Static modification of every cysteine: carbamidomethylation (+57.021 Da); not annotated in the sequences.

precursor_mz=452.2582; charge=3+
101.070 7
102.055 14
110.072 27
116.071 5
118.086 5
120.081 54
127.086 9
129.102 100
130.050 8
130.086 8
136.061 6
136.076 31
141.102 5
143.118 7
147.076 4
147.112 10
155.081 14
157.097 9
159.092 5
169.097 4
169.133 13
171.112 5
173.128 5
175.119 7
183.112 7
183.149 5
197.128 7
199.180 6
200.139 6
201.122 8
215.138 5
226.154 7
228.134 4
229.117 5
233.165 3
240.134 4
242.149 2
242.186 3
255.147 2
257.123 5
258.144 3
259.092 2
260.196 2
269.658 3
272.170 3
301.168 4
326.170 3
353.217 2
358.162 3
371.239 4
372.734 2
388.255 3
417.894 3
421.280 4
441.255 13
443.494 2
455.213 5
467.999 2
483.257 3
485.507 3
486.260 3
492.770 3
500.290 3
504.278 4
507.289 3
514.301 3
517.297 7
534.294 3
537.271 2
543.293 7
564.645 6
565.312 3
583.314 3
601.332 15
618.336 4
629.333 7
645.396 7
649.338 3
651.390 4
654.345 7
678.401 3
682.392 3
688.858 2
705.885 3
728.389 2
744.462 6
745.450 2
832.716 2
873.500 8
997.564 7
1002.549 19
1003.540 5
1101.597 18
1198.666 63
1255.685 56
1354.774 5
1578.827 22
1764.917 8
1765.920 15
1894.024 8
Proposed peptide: VGPVEEVKELQK, 0.99
Elemental formula: C60H103N15O20 | Explained intensity: 40% | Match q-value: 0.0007 | Observed mass: 1353.753 Da
Annotated peaks: {"129.102": "a2", "1198.666": "y10", "1255.685": "y11", "1002.549": "y8", "102.055": "immonium E", "147.112": "y1", "157.097": "b2", "873.500": "y7", "130.086": "y1-17", "101.070": "immonium Q", "226.154": "a3", "645.396": "y5", "517.297": "y4", "744.462": "y6", "455.213": "internal PVEE", "358.162": "internal VEE", "258.144": "y2-17", "326.170": "internal PVE", "492.770": "y8-18^2", "388.255": "y3", "372.734": "y6^2", "353.217": "b4"}

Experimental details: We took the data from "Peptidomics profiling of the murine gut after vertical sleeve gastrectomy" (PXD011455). The biological material was derived from Mus musculus. Recorded for this sample: extract: 80% acetonitrile supernatant, HLB solid phase extraction, reduced and alkylated peptides. Enzyme: none (no digestion step). Data were collected on Q Exactive.